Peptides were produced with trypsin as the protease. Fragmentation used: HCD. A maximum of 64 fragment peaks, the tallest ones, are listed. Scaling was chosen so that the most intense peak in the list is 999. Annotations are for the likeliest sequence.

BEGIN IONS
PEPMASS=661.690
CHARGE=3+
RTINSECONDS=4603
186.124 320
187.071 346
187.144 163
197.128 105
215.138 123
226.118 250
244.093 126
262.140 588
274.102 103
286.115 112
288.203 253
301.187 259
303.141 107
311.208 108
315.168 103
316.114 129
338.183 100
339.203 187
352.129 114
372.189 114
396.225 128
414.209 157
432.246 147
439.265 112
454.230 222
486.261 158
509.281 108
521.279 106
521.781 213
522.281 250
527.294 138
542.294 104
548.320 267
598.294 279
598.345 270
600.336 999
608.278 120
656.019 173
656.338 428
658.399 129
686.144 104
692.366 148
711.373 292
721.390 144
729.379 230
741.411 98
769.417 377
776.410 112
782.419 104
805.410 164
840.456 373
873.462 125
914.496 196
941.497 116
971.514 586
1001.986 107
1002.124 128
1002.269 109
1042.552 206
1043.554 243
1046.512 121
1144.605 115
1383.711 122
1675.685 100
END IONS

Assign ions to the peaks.
186.124 [internal GK]; 226.118 [internal PAG]; 262.140 [y2]; 286.115 [b5]; 315.168 [internal GKE]; 339.203 [internal PAGI]; 372.189 [internal GGKE]; 414.209 [b6]; 432.246 [y4]; 454.230 [internal PAGID]; 486.261 [y10²⁺]; 509.281 [b7-H2O]; 521.781 [y11²⁺]; 522.281 [y11²⁺ isotope]; 527.294 [b7]; 600.336 [y6]; 656.019 [precursor-NH3³⁺]; 656.338 [b8]; 692.366 [b16²⁺]; 711.373 [y7-H2O]; 729.379 [y7]; 769.417 [b9]; 776.410 [b18²⁺]; 840.456 [b10]; 914.496 [y9]; 941.497 [b11]; 971.514 [y10]; 1042.552 [y11]; 1043.554 [y11 isotope]; 1383.711 [b16]

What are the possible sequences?
- GGGGGKLELATAGGKEPAGIDK [0.99]

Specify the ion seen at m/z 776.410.
The peak at m/z 776.410 is assigned to b18²⁺, which represents the first 18 residues (GGGGGKLELATAGGKEPA), charge 2+.